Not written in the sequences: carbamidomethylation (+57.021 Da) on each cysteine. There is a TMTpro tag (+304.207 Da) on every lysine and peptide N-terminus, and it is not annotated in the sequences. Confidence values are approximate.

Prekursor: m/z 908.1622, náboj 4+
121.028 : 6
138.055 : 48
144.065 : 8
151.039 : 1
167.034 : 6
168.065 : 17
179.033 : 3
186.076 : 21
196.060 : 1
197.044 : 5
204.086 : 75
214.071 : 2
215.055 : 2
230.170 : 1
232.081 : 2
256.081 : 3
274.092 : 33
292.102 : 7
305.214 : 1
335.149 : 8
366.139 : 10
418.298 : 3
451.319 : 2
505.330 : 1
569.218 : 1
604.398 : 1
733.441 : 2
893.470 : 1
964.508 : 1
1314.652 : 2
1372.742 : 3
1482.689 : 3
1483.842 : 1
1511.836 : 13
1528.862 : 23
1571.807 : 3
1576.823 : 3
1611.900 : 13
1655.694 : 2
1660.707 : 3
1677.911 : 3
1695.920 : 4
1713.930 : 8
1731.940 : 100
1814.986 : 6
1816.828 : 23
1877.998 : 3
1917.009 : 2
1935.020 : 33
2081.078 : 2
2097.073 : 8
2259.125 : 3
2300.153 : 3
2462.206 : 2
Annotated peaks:
451.319	y1 +K
418.298	b1 +L
505.330	b2 +S
604.398	b3 +V
733.441	b4 +E
893.470	b5 +C
964.508	b6 +A
138.055	oxonium HexNAc fragment
144.065	oxonium HexNAc fragment
168.065	oxonium HexNAc-2H2O
186.076	oxonium HexNAc-H2O
204.086	oxonium HexNAc
274.092	oxonium NeuAc-H2O
292.102	oxonium NeuAc
366.139	oxonium HexHexNAc
1528.862	Y0
1731.940	Y1
1877.998	Y1+Fuc
1935.020	Y2
2081.078	Y2+Fuc
2097.073	Y3
2259.125	Y4
305.214	tag ion
Putative peptide: LSVECAN[+2100.7615]K
Estimated confidence: probable
Other contenders: none close
Theoretical neutral mass: 3628.6191 Da; Backbone bonds with an ion: 7 of 7; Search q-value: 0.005; Protein: Synaptophysin (Syp, P07825); Residues: 47-54; Organism: Rattus norvegicus; Measured neutral mass: 3628.620 Da

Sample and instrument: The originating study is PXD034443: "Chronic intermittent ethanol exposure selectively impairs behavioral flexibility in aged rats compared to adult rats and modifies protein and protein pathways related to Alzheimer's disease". Sample origin: Rattus norvegicus. Recorded for this sample: material: hippocampus; time: young adult (8 weeks old at start); tmt mix: ethanol gavage and water gavage rats; fraction: 24. enzyme=trypsin. MS used: Q Exactive HF.